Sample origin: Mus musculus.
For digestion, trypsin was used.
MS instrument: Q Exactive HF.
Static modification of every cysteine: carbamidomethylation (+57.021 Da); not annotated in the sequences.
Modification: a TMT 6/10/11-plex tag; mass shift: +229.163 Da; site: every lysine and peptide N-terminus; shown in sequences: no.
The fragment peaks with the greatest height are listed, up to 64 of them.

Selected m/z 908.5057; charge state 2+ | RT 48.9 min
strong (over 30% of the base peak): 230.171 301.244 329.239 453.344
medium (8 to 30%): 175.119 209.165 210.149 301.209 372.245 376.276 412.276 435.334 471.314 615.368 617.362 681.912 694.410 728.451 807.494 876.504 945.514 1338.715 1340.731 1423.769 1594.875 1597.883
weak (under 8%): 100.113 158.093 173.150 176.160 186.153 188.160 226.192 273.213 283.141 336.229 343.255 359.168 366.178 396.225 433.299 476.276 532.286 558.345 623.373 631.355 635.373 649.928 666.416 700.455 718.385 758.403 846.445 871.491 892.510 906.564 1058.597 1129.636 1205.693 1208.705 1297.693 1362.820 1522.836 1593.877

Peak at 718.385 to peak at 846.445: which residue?
Observed difference: 128.060. Matching residue: glutamine (Q). Residue mass: 128.059.

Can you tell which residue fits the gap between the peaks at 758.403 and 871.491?
The distance between the peaks is 113.088, which fits the residue mass of leucine or isoleucine (L/I), 113.084.

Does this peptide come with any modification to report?
Yes. On the peptide: oxidation on M2.

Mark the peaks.
y1 175.119
y6 532.286
y7 631.355
y8 718.385
y9 846.445
y10 945.514
y11 1058.597
y12 1129.636
y14 1340.731
b1 329.239
b2 476.276
b5 758.403
b6 871.491
y1-NH3 158.093
y4-NH3 359.168
y15-CH4SO 1423.769
b2-CH4SO 412.276
b4-CH4SO 623.373
b5-CH4SO 694.410
b6-CH4SO 807.494
b7-CH4SO 906.564
a1 301.244
precursor-CH4SO^2 876.504
int(PNA) 283.141
int(PNAI) 396.225
tag ion 230.171

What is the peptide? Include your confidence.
{"VM[+15.9949]PNAIVQSVGVSGGR": "almost certain"}

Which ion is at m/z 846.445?
The ion observed at m/z 846.445 is y9. It represents the last 9 residues (QSVGVSGGR), charge 1+.